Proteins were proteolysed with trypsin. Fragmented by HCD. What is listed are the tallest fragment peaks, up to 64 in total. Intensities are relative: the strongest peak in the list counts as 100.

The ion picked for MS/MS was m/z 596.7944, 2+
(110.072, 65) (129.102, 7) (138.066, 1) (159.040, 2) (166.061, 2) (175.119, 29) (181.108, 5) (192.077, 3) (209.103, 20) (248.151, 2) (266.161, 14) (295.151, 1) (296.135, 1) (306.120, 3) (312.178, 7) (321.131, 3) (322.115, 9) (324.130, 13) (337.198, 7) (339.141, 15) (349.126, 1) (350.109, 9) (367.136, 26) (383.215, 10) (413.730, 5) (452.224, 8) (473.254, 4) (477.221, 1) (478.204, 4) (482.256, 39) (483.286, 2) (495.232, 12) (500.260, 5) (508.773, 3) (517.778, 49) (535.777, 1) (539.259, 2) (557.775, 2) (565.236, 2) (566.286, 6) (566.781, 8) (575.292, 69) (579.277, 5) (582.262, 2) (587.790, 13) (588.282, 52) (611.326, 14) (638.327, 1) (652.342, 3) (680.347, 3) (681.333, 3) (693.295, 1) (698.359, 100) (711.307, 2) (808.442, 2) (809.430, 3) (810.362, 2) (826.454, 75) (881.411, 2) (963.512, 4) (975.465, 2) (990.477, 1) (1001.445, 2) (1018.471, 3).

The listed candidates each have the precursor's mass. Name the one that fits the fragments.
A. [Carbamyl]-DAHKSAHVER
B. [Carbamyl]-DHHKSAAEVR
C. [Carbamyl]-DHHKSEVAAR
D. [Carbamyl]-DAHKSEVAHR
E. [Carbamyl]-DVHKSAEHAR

The answer is [Carbamyl]-DAHKSEVAHR, option D. Count of matched b and y ions: 13 for A, 4 for B, 4 for C, 17 for D and 7 for E.

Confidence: 99%
Peak labels: {"y6": 698.359, "y7": 826.454, "imm. H": 110.072, "parent-NH3 2+": 588.282, "y9 2+": 517.778, "y8 2+": 482.256, "y1": 175.119, "b3": 367.136, "internal-AH": 209.103, "a3": 339.141, "y5": 611.326, "internal-HK": 266.161, "parent-H2O 2+": 587.790, "b4": 495.232, "y3": 383.215, "y2": 312.178, "internal-AHK": 337.198, "y7 2+": 413.730, "internal-AH-CO": 181.108, "b4-NH3": 478.204, "y8": 963.512, "y8-H2O 2+": 473.254, "y6-NH3": 681.333, "y7-NH3": 809.430, "y6-H2O": 680.347, "b9": 1018.471, "y9-H2O 2+": 508.773, "b5": 582.262, "b6": 711.307, "y7-H2O": 808.442, "b8": 881.411, "b1": 159.040, "b9-NH3": 1001.445, "b5-NH3": 565.236, "b4-H2O": 477.221, "b3-H2O": 349.126, "b6-H2O": 693.295, "y2-NH3": 295.151, "a9": 990.477}